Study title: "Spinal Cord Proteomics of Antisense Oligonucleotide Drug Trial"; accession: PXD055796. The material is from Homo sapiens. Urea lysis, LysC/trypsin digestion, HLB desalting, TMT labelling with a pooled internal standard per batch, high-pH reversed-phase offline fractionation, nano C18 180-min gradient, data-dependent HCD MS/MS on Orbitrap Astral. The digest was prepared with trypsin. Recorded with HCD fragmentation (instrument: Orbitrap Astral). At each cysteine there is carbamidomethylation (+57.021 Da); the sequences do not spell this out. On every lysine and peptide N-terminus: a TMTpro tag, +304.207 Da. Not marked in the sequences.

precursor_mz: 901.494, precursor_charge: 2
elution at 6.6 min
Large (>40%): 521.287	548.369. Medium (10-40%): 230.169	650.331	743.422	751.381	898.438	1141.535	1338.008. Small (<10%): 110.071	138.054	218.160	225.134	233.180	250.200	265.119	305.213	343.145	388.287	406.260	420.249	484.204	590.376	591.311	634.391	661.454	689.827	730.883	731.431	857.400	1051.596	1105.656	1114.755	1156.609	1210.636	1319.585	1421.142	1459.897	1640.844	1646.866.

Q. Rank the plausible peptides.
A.
1. TDETFENLPK [99%]

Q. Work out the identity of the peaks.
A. {"whole tag": 305.21, "b1": 406.26, "b2": 521.29, "y2": 548.37, "b3": 650.33, "y3": 661.45, "b4": 751.38, "b5": 898.44, "y6": 1051.60, "b7": 1141.54}

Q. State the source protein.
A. Ankyrin-2 (ANK2, Q01484), residues 2879 to 2888.

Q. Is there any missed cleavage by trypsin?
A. It has none.

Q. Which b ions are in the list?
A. b1, b2, b3, b4, b5 and b7.

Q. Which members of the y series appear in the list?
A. y2, y3 and y6.